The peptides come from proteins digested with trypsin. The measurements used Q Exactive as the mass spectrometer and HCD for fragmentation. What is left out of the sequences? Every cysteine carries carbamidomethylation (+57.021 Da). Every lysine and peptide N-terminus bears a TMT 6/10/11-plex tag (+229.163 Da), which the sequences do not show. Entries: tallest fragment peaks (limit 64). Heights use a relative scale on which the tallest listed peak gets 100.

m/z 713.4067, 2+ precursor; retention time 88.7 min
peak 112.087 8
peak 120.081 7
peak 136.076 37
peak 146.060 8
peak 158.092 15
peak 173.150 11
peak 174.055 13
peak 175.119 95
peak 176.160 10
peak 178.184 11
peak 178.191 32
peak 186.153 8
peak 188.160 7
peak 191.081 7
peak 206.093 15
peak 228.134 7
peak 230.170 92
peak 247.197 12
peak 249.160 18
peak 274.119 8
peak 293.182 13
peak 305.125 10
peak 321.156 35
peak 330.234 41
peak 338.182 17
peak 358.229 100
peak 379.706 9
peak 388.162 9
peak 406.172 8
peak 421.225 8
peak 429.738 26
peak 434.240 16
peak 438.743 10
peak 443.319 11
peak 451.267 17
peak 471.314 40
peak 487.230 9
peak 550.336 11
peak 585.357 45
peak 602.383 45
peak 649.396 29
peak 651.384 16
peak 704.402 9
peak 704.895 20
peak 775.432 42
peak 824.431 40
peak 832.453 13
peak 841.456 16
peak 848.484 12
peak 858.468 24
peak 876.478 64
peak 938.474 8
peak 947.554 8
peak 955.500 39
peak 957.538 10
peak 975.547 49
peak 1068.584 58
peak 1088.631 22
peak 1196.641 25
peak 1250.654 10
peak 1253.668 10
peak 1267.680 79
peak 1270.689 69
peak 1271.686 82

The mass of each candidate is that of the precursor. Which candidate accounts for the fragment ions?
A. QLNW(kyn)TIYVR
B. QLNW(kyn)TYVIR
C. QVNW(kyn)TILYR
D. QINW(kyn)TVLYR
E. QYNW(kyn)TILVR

D (QINW(kyn)TVLYR).

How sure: probable, 90%
Fragment annotation:
mz,ion
175.119,y1
338.182,y2
451.267,y3
550.336,y4
651.384,y5
841.456,y6
955.500,y7
1068.584,y8
358.229,b1
471.314,b2
585.357,b3
775.432,b4
876.478,b5
975.547,b6
1088.631,b7
158.092,y1-17
321.156,y2-17
434.240,y3-17
824.431,y6-17
938.474,y7-17
858.468,b5-18
957.538,b6-18
330.234,a1
443.319,a2
848.484,a5
947.554,a6
704.402,parent-18^2
704.895,parent-17^2
228.134,int IN
305.125,int NW(kyn)
388.162,int NW(kyn)T-18
406.172,int NW(kyn)T
112.087,immonium R-17
136.076,immonium Y
230.170,tag ion